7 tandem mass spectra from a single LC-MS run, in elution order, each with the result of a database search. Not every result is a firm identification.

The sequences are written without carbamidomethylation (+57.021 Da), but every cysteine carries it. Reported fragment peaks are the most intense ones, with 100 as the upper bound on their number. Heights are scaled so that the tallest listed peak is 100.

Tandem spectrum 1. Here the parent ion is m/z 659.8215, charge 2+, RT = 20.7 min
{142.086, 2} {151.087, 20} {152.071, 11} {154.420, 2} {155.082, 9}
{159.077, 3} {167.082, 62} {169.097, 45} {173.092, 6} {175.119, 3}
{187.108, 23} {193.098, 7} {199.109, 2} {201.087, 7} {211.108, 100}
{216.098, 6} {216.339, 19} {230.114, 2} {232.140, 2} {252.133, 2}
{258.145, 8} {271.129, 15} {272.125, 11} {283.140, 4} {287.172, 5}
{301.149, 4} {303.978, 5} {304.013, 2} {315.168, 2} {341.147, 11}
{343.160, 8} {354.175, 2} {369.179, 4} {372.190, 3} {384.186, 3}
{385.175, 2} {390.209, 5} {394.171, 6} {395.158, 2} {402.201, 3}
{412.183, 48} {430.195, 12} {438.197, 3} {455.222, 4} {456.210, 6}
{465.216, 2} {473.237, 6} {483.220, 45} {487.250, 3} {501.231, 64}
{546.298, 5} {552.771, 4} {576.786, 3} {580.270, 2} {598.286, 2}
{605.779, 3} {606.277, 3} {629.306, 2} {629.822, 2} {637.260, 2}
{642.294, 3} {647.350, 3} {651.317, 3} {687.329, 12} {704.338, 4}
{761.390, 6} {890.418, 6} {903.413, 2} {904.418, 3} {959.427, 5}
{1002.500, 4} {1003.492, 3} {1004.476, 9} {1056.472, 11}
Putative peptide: TGGVNENTGVSAGR - fairly high, 90%
Matched peaks: b5-NH3 at 412.183; y10 at 1004.476; b3 at 216.098; y8 at 761.390; y6 at 546.298; y4 at 390.209; a4 at 287.172; y7 at 647.350; b2 at 159.077; y1 at 175.119; y8-H2O^2 at 372.190; y2 at 232.140; b4 at 315.168

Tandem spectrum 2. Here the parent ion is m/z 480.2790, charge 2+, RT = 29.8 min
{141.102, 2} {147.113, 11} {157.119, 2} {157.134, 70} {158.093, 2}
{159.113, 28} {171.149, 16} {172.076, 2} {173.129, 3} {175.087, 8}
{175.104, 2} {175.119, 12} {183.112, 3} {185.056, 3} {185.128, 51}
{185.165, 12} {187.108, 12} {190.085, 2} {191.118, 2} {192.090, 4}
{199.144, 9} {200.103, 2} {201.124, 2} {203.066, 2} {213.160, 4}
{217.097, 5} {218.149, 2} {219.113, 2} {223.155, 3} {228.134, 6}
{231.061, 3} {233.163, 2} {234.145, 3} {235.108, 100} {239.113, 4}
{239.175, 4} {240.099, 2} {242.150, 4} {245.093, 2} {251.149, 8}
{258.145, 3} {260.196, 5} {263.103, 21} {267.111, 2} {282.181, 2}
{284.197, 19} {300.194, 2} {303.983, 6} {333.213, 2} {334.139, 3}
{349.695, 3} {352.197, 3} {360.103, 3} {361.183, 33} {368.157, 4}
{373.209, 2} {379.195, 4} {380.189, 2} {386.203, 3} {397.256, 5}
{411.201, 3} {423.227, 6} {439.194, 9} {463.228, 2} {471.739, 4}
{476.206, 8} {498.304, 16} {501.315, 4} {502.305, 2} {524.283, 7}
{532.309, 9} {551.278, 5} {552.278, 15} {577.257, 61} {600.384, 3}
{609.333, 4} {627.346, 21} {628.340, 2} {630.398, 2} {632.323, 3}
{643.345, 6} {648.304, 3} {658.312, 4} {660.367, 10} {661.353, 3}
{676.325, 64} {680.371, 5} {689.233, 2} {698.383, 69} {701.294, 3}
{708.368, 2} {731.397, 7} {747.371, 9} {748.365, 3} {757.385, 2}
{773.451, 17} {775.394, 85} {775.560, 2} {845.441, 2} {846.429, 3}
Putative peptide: SVLQAQVSK - fairly high, 90%
Matched peaks: a2 at 159.113; b6 at 627.346; y7 at 773.451; b2 at 187.108; y1 at 147.113; y6 at 660.367; y5 at 532.309; y6-NH3 at 643.345; b6-H2O at 609.333; y2 at 234.145; y5-NH3^2 at 258.145; b3 at 300.194; y3 at 333.213; b3-H2O at 282.181
Likely also present: AIVVTDGER, 2+, precursor 480.26. Ions: y1 at 175.119; b2 at 185.128; b3 at 284.197; y3 at 361.183; y5 at 577.257; y6 at 676.325; y7 at 775.394

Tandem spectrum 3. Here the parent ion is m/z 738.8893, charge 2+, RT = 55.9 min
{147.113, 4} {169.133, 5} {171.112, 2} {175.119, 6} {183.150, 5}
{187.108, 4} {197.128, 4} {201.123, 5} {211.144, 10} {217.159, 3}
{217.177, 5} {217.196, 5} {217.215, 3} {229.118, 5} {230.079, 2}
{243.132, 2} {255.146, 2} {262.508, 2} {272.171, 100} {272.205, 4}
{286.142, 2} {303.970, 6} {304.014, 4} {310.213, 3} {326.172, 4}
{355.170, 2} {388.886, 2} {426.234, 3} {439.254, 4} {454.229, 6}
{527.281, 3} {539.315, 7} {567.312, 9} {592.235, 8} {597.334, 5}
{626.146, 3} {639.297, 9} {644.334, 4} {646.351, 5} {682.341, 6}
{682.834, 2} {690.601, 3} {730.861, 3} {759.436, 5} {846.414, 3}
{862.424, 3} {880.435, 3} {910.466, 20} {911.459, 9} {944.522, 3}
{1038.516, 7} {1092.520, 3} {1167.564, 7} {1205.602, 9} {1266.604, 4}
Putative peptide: LPVEGAPSEPLDPR - high, 99%
Matched peaks: y2 at 272.171; y8 at 910.466; b2 at 211.144; b12 at 1205.602; b6 at 567.312; internal-PSEPLD at 639.297; y11 at 1167.564; a6 at 539.315; y10 at 1038.516; y1 at 175.119; y13^2 at 682.341; internal-PVEGA at 454.229; b7-H2O at 646.351; internal-PV-CO at 169.133; internal-VE-CO at 201.123; y5 at 597.334; a2 at 183.150; internal-VE at 229.118; b4 at 439.254; internal-PV at 197.128; internal-PVE at 326.172; b3 at 310.213; b9-H2O at 862.424; b9 at 880.435; y2-NH3 at 255.146

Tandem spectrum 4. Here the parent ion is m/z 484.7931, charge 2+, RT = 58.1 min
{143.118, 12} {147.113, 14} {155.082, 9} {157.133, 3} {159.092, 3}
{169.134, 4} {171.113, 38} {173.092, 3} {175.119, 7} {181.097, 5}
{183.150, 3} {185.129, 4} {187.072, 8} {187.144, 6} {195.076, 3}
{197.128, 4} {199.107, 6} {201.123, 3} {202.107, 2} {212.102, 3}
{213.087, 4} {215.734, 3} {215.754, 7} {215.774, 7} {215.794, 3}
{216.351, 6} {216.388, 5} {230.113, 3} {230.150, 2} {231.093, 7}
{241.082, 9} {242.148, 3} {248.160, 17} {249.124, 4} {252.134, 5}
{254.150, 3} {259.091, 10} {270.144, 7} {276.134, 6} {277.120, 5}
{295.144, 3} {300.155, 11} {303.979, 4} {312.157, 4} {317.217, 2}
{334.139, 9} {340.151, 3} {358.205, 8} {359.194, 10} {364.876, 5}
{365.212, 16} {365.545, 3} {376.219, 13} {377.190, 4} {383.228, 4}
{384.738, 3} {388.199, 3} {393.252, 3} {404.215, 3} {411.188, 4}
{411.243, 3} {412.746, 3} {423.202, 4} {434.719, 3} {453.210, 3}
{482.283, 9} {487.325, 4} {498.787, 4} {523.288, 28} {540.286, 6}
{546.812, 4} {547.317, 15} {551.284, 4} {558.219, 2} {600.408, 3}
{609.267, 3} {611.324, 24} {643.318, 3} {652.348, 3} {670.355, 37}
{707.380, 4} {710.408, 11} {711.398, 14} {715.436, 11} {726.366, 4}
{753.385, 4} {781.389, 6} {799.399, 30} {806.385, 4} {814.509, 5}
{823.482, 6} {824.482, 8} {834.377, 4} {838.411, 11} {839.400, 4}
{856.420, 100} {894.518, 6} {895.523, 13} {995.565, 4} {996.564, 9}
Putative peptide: GPVDIGIVAK - fairly high, 90%
Matched peaks: y1 at 147.113; y7 at 715.436; b2 at 155.082; y8 at 814.509; y5 at 487.325; y6 at 600.408; b3 at 254.150; y2-NH3 at 201.123; y3 at 317.217
Likely also present: EEVPTALVEAHVR, 3+, precursor 483.93. Ions: y1 at 175.119; b2 at 259.091; y3 at 411.243; y4 at 482.283; y5 at 611.324; y7 at 823.482; y8 at 894.518; y9 at 995.565

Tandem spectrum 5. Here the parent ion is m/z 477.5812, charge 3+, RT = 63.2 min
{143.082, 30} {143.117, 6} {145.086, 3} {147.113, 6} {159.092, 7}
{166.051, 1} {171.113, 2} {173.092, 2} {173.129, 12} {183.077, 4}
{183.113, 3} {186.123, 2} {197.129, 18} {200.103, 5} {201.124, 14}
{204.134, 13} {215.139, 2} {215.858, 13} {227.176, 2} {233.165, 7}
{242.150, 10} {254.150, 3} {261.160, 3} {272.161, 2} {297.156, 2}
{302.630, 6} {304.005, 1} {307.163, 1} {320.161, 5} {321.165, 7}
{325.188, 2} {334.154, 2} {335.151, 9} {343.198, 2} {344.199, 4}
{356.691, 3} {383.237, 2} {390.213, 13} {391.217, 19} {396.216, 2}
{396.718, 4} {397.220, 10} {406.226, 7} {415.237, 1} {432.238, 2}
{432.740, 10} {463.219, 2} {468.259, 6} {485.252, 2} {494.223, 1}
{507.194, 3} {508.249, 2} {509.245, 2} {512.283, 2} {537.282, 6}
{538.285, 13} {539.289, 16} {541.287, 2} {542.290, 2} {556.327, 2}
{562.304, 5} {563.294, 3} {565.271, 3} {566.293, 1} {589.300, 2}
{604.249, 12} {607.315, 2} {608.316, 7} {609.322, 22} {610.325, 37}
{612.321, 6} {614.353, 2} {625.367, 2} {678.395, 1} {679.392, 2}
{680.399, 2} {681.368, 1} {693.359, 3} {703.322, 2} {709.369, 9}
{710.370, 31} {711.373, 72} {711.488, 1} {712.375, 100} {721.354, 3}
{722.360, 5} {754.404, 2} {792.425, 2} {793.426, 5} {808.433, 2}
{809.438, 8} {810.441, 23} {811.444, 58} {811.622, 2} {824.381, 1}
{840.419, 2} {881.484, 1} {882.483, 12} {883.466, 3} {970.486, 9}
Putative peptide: (ac)-AHIPSEIQDGPPK - low, 55%; else anything else - low, 45%
Matched peaks: y9 at 970.486; y6^2 at 321.165; y1 at 147.113; y8 at 883.466; y3^2 at 171.113; b9-H2O^2 at 508.249; y7 at 754.404

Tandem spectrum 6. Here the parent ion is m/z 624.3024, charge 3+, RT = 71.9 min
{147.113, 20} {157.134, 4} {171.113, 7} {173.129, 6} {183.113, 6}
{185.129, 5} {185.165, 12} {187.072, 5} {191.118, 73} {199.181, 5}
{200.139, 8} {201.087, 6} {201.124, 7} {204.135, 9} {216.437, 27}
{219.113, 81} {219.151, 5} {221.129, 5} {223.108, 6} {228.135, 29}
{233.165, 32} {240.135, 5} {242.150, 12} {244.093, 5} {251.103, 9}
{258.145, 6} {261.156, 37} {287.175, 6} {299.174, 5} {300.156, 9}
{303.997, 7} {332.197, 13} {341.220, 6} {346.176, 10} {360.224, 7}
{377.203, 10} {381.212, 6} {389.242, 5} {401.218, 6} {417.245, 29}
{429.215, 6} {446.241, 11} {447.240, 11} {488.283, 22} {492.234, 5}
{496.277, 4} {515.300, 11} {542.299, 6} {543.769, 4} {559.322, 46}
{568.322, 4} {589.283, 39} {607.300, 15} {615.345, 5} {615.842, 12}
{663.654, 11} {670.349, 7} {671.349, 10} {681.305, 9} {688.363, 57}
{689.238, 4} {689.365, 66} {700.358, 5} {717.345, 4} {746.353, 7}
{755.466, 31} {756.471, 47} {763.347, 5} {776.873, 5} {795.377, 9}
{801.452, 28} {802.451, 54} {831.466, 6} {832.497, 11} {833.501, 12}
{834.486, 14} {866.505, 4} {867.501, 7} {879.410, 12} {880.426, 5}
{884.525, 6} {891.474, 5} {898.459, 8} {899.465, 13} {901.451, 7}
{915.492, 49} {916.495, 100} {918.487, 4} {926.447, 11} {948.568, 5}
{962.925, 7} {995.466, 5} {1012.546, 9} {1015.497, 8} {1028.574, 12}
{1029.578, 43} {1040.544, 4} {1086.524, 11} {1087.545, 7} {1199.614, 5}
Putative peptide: LGDDAEALANGFEHGGLGK - fairly high, 90%
Matched peaks: y1 at 147.113; y18^2 at 879.410; y11 at 1086.524; y2 at 204.135; y10 at 1015.497; b2 at 171.113; y9 at 901.451; a3 at 258.145; y14^2 at 700.358; y12 at 1199.614; y11^2 at 543.769; y6 at 568.322
Likely also present: AFINLEAAGVGGK, 2+, precursor 623.84. Ions: b2 at 219.113; y3 at 261.156; b3 at 332.197; y4 at 360.224; y5 at 417.245; b4 at 446.241; y6 at 488.283; b5 at 559.322; b6 at 688.363; y9 at 801.452; y10 at 915.492; y11 at 1028.574

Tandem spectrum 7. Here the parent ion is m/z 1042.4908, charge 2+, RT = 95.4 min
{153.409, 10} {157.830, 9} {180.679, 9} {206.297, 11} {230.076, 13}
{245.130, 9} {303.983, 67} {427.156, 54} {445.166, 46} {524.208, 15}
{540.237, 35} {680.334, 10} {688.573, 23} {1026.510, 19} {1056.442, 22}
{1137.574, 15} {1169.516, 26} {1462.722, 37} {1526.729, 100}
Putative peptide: DNNTLPFILCDTM(ox)GLSEK - fairly high, 90%
Matched peaks: y13 at 1526.729; b4-H2O at 427.156; b4 at 445.166; y13-CH4SO at 1462.722; b5-H2O at 540.237; y10 at 1169.516; y9 at 1056.442; b2 at 230.076; y6 at 680.334; internal-PF at 245.130

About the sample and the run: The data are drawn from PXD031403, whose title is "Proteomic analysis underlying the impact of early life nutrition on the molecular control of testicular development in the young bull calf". The sample was sourced from Bos taurus. Experimental condition: material: testes parenchyma. For digestion, trypsin was used. These are HCD spectra acquired on Q Exactive.